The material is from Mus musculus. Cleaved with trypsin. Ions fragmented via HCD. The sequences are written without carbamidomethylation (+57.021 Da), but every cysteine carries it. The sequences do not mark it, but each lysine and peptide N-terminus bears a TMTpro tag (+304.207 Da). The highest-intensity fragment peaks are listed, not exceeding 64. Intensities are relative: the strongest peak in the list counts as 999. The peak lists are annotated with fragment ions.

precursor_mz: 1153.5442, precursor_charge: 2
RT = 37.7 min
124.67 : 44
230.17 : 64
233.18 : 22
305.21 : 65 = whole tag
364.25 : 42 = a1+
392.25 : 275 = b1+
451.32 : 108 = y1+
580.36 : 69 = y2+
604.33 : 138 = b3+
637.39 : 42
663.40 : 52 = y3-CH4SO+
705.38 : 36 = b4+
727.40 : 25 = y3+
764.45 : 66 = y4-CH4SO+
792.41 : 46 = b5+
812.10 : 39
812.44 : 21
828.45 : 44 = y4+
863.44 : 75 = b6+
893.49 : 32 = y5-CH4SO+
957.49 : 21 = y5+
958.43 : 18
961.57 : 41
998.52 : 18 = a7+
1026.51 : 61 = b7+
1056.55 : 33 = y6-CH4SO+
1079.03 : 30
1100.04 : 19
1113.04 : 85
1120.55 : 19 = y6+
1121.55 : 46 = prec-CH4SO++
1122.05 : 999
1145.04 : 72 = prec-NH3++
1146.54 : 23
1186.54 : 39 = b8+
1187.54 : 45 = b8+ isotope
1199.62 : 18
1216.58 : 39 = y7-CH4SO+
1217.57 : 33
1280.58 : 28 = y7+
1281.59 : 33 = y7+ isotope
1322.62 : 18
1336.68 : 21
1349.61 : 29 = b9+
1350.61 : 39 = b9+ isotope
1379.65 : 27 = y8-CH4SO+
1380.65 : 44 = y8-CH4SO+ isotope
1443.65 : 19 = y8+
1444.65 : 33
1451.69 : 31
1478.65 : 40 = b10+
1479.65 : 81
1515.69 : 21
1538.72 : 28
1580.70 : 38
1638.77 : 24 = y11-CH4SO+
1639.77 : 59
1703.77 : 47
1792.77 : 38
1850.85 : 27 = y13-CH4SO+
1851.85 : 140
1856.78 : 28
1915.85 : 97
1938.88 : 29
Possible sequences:
  SPDTSAYCYETM(ox)EK | 0.99
Formula: C86[13C]14H154N18[15N]4O35S2 | Calculated monoisotopic mass: 2305.0739 Da | Intensity explained: 45% | Bond coverage: 12 of 13 | Observed mass: 2305.074 Da | Order not shown by the fragments: P2-D3